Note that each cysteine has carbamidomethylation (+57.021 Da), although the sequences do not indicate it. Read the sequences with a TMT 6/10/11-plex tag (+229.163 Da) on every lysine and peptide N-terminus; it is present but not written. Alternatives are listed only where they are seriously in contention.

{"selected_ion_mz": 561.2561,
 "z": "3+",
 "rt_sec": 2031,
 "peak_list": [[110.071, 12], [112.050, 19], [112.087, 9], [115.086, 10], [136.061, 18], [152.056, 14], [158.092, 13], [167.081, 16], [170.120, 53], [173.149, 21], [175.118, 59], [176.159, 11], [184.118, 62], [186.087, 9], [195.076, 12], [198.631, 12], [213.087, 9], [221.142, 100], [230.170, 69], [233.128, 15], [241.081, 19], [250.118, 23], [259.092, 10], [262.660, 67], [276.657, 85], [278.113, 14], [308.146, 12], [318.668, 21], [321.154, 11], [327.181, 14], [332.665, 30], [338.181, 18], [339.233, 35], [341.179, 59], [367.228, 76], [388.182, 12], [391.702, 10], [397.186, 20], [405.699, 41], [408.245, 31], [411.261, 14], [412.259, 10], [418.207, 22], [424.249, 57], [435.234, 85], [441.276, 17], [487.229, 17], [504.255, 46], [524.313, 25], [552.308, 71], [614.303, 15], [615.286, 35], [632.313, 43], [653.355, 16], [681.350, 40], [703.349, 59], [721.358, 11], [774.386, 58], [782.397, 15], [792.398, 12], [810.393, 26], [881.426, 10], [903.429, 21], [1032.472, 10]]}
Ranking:
1) HGQEEAAQS[Phospho]PYR (confidence 0.99)
PTMs: phosphorylation on S9; Calculated mass: 1680.7460 Da; Matched intensity: 66%; Cleavages seen: 9 of 11; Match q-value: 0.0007; Source protein: F-box only protein 6 (FBXO6, Q9NRD1); Protein positions: 276-287; Organism: Homo sapiens; Order taken from the database: A7-S9
Peak assignments:
ion	m/z
imm H	110.07
imm R-17	112.09
y1-17	158.09
y1	175.12
b1(2+)	184.12
internal GQ	186.09
cleaved tag	230.17
internal EE-18	241.08
internal EE	259.09
b3(2+)	276.66
y2-17	321.15
b4-17(2+)	332.67
y2	338.18
a1	339.23
b4(2+)	341.18
b1	367.23
b5-17(2+)	397.19
b5(2+)	405.70
y3-17	418.21
b2	424.25
y3	435.23
y4-98	504.26
a3	524.31
b3	552.31
y5-98	632.31
a4	653.36
b4	681.35
y6-98	703.35
y7-98	774.39
a5	782.40
b5	810.39
b6	881.43
y8-98	903.43
y9-98	1032.47

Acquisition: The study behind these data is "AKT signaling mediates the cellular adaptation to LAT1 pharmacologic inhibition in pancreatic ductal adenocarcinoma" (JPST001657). Species sampled: Homo sapiens. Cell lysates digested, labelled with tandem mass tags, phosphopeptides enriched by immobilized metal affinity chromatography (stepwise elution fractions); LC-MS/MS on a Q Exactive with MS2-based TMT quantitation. Digestion of the proteins employed trypsin. Tandem mass spectra were obtained on Q Exactive.